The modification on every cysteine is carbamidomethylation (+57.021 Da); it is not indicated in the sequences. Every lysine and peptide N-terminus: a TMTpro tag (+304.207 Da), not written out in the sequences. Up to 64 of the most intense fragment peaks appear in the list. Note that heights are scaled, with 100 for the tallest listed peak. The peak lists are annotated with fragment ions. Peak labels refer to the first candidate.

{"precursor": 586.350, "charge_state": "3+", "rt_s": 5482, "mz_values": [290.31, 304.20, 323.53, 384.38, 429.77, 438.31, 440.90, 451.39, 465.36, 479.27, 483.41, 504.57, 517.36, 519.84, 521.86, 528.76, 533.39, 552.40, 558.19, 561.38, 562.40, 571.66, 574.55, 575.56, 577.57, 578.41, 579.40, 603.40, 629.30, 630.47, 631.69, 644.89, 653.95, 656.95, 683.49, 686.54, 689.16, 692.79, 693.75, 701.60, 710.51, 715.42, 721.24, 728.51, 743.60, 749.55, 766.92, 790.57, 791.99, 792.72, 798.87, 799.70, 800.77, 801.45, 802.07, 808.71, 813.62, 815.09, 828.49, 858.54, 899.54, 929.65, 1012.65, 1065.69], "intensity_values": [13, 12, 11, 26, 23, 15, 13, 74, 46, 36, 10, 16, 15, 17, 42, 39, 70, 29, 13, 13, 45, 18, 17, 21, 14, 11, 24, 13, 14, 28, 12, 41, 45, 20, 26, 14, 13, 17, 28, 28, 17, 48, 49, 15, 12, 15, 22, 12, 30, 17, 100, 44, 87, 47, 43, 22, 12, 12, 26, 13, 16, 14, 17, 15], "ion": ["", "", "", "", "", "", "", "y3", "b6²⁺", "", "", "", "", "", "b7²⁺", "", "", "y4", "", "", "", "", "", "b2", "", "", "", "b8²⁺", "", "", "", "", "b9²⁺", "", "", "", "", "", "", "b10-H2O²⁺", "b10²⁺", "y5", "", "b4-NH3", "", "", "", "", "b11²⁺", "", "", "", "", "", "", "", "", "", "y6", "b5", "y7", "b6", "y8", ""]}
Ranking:
* RNAVLAIYTIYR (99%)
Molecular formula: C75[13C]7H134N20[15N]2O20 | Backbone bonds with an ion: 9 of 11 | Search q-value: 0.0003 | From protein: Coatomer subunit beta (COPB1, P53618) | Protein positions: 153-164 | Precursor neutral mass: 1756.028 Da | Order not shown by the fragments: R1-N2, A3-V4

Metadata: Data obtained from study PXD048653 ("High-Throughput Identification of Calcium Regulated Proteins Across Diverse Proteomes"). The sample was obtained from Homo sapiens. Sample conditions: strain: HEK293T; material: cell lysate, soluble fraction after heating; treatment: thermal gradient 42-62 °C (PISA); fraction: 2. Proteolytic enzyme: trypsin. Data were collected with CID fragmentation on Orbitrap Eclipse. Low-resolution MS/MS; allow 0.5 m/z on fragment masses.